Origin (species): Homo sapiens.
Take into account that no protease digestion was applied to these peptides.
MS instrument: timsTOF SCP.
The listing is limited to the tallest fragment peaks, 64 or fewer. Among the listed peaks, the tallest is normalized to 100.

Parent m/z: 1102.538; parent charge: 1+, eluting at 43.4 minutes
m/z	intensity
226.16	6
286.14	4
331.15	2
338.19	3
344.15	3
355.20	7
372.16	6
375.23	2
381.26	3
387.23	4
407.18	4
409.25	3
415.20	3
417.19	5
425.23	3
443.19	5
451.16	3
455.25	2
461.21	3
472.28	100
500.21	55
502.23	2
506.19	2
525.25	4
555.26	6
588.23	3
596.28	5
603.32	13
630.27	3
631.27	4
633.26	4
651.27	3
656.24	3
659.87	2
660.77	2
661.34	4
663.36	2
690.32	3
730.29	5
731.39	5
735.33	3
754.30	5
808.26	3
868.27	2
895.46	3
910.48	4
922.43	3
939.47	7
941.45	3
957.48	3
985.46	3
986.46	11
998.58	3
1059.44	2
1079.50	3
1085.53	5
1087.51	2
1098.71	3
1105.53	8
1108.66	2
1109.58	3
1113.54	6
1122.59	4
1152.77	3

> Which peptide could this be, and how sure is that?
1) (-17.03)-QPYAGMPKEV: almost certain

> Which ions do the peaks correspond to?
375.23 (y3); 472.28 (y4); 603.32 (y5); 731.39 (y7); 372.16 (b3); 443.19 (b4); 500.21 (b5); 631.27 (b6); 985.46 (b9); 344.15 (a3); 415.20 (a4); 1085.53 (prec-17); 226.16 (internal-PK); 355.20 (internal-PKE)

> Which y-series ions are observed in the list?
y3, y4, y5 and y7.

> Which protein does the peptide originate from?
Amino acid transporter heavy chain SLC3A1 (SLC3A1, Q07837), residues 63 to 72.